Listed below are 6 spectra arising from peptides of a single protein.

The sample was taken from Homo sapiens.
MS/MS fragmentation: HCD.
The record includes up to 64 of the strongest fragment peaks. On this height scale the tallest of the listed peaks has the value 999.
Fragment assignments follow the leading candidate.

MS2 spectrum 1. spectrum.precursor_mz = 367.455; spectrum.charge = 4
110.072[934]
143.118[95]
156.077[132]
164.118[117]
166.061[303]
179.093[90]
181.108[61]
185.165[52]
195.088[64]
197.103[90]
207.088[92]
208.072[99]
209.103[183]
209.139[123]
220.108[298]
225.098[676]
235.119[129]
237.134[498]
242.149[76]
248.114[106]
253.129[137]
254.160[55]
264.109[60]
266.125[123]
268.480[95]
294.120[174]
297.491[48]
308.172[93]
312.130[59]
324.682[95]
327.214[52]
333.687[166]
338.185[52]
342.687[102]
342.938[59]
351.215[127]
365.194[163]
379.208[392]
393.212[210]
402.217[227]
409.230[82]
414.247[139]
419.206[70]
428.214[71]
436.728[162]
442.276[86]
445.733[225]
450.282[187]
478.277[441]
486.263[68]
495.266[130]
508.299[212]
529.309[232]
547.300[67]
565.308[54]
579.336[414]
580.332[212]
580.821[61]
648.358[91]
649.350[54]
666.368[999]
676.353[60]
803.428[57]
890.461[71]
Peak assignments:
156.077	y1+
253.129	y2+
409.230	y3+
508.299	y4+
579.336	y5+
666.368	y6+
333.687	y6++
803.428	y7+
402.217	y7++
268.480	y7+++
890.461	y8+
445.733	y8++
297.491	y8+++
495.266	y9++
342.687	y13++++
237.134	b2+
308.172	b3+
365.194	b4+
478.277	b5+
235.119	y2-H2O+
648.358	y6-H2O+
324.682	y6-H2O++
393.212	y7-H2O++
436.728	y8-H2O++
486.263	y9-H2O++
209.139	a2+
450.282	a5+
181.108	int. HA-CO
197.103	int. SH-CO
207.088	int. SH-H2O
209.103	int. HA
225.098	int. SH
242.149	int. AGL
254.160	int. RP
266.125	int. HAG
294.120	int. SHS-H2O
312.130	int. SHS
327.214	int. AVR
379.208	int. HAGL
414.247	int. SAVR
110.072	Imm-H
342.938	y13++++ 13C
Candidates, best first:
- VHAGLVSHSAVRPH [confident, 99%]

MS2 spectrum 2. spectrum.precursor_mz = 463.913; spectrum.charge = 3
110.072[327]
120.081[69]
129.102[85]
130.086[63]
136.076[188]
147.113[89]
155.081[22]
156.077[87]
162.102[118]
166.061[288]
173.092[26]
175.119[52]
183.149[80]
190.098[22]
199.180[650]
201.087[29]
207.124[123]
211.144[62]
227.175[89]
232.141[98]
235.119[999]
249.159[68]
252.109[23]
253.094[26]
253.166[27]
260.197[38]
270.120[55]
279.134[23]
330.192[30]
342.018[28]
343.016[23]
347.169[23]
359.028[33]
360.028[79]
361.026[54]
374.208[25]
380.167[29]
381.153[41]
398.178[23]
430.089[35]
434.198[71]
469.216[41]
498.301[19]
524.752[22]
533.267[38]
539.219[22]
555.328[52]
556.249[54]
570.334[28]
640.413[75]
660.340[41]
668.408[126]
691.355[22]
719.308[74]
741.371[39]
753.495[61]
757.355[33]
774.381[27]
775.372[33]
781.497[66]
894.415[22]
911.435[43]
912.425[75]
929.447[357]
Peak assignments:
156.077	y1+
270.120	y2+
398.178	y3+
469.216	y4+
556.249	y5+
719.308	y6+
929.447	y8+
227.175	b2+
252.109	y2-H2O+
253.094	y2-NH3+
380.167	y3-H2O+
381.153	y3-NH3+
539.219	y5-NH3+
911.435	y8-H2O+
912.425	y8-NH3+
524.752	y9-H2O++
199.180	a2+
374.208	int. PLY
660.340	int. PLYSAQ
110.072	Imm-H
136.076	Imm-Y
Candidates, best first:
- IIPHPLYSAQNH [confident, 99%]

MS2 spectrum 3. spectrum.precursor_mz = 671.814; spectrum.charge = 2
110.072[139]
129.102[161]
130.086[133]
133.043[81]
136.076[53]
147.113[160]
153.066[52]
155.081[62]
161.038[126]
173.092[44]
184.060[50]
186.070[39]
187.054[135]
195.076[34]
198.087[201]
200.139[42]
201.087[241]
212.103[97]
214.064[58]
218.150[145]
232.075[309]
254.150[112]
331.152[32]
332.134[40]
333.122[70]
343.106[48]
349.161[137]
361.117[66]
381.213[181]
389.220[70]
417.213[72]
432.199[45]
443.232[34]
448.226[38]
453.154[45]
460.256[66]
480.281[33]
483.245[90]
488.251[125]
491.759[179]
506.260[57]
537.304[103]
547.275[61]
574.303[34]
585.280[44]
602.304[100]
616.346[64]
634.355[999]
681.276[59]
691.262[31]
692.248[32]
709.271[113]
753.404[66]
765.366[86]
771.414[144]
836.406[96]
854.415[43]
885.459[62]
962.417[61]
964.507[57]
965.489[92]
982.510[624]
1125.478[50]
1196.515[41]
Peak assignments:
147.113	y1+
218.150	y2+
381.213	y3+
480.281	y4+
537.304	y5+
634.355	y6+
771.414	y7+
885.459	y8+
443.232	y8++
982.510	y9+
491.759	y9++
232.075	b2+
361.117	b3+
709.271	b6+
962.417	b9+
1125.478	b10+
1196.515	b11+
129.102	y1-H2O+
130.086	y1-NH3+
200.139	y2-H2O+
965.489	y9-NH3+
483.245	y9-NH3++
547.275	y10-H2O++
214.064	b2-H2O+
343.106	b3-H2O+
691.262	b6-H2O+
692.248	b6-NH3+
133.043	a1+
333.122	a3+
681.276	a6+
155.081	int. PG
173.092	int. AE-CO
201.087	int. AE
212.103	int. PN
254.150	int. PGV
349.161	int. PNH
417.213	int. PGVY
488.251	int. PGVYA
602.304	int. PNHPGV
110.072	Imm-H
136.076	Imm-Y
Candidates, best first:
- C(cam)AEPNHPGVYAK [confident, 99%]

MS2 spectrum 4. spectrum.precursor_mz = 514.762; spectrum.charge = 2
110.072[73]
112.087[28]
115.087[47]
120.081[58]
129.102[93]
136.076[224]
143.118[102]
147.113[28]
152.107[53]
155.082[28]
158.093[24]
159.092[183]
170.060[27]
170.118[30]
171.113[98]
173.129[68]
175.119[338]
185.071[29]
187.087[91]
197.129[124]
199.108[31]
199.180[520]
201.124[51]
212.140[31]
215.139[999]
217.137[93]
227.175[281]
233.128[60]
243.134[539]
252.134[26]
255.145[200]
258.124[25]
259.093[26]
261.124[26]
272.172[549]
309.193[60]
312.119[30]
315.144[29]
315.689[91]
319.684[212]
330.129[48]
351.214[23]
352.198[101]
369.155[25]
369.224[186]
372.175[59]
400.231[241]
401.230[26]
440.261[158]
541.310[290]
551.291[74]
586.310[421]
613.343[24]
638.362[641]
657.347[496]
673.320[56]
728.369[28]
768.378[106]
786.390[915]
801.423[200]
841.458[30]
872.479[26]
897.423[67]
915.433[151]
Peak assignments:
175.119	y1+
272.172	y2+
400.231	y3+
586.310	y4+
657.347	y5+
786.390	y6+
915.433	y7+
243.134	b2+
372.175	b3+
158.093	y1-NH3+
255.145	y2-NH3+
768.378	y6-H2O+
897.423	y7-H2O+
215.139	a2+
258.124	int. AW
259.093	int. EE
312.119	int. EEA-H2O
315.144	int. WQ
330.129	int. EEA
112.087	Imm-R-NH3
159.092	Imm-W
Candidates, best first:
- LEEAWQPR [confident, 99%]

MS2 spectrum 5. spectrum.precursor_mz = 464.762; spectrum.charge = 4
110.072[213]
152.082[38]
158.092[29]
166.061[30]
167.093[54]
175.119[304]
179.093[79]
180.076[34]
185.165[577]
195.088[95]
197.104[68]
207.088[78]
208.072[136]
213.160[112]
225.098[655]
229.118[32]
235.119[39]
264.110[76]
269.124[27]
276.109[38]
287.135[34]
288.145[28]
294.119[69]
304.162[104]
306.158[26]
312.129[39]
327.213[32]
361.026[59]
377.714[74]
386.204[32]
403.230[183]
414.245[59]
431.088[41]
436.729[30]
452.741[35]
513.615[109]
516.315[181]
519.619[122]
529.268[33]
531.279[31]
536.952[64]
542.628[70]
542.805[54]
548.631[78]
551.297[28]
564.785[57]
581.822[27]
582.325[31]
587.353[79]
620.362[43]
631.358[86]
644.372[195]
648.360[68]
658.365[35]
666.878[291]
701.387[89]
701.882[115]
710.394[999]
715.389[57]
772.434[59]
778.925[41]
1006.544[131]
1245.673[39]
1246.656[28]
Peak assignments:
175.119	y1+
304.162	y2+
403.230	y3+
516.315	y4+
587.353	y5+
644.372	y6+
772.434	y7+
1006.544	y9+
581.822	y10++
631.358	y11++
666.878	y12++
710.394	y13++
778.925	y14++
519.619	y14+++
548.631	y15+++
213.160	b2+
542.805	b10++
158.092	y1-NH3+
287.135	y2-NH3+
386.204	y3-NH3+
377.714	y7-H2O++
658.365	y12-NH3++
701.387	y13-H2O++
701.882	y13-NH3++
185.165	a2+
197.104	int. SH-CO
207.088	int. SH-H2O
225.098	int. SH
229.118	int. VE
235.119	int. PH
294.119	int. SHS-H2O
312.129	int. SHS
327.213	int. AVR
414.245	int. SAVR
110.072	Imm-H
582.325	y10++ 13C
Candidates, best first:
- LVSHSAVRPHQGALVER [confident, 99%]

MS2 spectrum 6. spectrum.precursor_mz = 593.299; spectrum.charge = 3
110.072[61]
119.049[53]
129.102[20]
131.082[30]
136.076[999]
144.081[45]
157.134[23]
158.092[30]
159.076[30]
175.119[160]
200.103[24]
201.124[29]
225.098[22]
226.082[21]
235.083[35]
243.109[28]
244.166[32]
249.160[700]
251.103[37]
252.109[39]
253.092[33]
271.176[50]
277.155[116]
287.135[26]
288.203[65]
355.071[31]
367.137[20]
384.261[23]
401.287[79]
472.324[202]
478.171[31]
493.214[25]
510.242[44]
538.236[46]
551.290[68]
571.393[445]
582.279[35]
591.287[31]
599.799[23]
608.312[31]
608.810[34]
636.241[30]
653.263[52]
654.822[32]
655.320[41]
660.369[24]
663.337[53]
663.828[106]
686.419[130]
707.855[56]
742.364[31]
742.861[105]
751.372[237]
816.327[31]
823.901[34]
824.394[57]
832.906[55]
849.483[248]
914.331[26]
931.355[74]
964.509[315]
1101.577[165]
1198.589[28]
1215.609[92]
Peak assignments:
175.119	y1+
288.203	y2+
401.287	y3+
472.324	y4+
571.393	y5+
686.419	y6+
849.483	y7+
964.509	y8+
1101.577	y9+
551.290	y9++
1215.609	y10+
608.312	y10++
707.855	y12++
751.372	y13++
832.906	y14++
277.155	b2+
158.092	y1-NH3+
271.176	y2-NH3+
384.261	y3-NH3+
1198.589	y10-NH3+
599.799	y10-NH3++
663.337	y11-H2O++
663.828	y11-NH3++
742.364	y13-H2O++
742.861	y13-NH3++
823.901	y14-H2O++
824.394	y14-NH3++
249.160	a2+
131.082	int. SA-CO
159.076	int. SA
200.103	int. AQ
225.098	int. HD-CO
243.109	int. QN
251.103	int. YS
252.109	int. NH
253.092	int. HD
287.135	int. SAQ
367.137	int. NHD
110.072	Imm-H
136.076	Imm-Y
608.810	y10++ 13C
Candidates, best first:
- LYSAQNHDYDVALLR [confident, 99%]

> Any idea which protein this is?
Transmembrane protease serine 5 (TMPRSS5, Q9H3S3).

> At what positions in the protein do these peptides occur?
LEEAWQPR (186-193), VHAGLVSHSAVRPH (273-286), LVSHSAVRPHQGALVER (277-293), IIPHPLYSAQNH (294-305), LYSAQNHDYDVALLR (299-313), CAEPNHPGVYAK (429-440).

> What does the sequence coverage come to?
Residue count: 61 covered of 457 total (13%).